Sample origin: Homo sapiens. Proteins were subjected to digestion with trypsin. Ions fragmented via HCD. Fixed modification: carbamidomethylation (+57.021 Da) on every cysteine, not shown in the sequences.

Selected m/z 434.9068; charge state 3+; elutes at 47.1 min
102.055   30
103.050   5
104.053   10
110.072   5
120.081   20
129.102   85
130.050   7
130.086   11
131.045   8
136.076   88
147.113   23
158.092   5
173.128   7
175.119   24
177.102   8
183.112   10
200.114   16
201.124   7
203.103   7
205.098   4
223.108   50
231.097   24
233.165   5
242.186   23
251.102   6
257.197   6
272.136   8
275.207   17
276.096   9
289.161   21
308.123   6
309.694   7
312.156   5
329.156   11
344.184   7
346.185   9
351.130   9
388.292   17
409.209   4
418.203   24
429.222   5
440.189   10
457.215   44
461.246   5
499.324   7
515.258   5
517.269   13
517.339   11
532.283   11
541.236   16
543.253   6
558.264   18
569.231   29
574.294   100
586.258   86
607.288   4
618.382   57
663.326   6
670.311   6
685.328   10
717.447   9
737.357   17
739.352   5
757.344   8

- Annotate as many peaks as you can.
  586.26 = b4, 129.10 = y1-H2O, 618.38 = y5, 457.22 = b3, 102.06 = imm. E, 569.23 = b4-NH3, 147.11 = y1, 558.26 = a4, 275.21 = y2, 388.29 = y3, 200.11 = b1, 130.09 = y1-NH3, 329.16 = b2, 517.34 = y4, 440.19 = b3-NH3, 685.33 = b5, 717.45 = y6, 309.69 = y5^2, 344.18 = internal TEL, 499.32 = y4-H2O, 257.20 = y2-H2O

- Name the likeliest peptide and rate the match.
  (+43.01)-REQEVTELKK, probability 0.99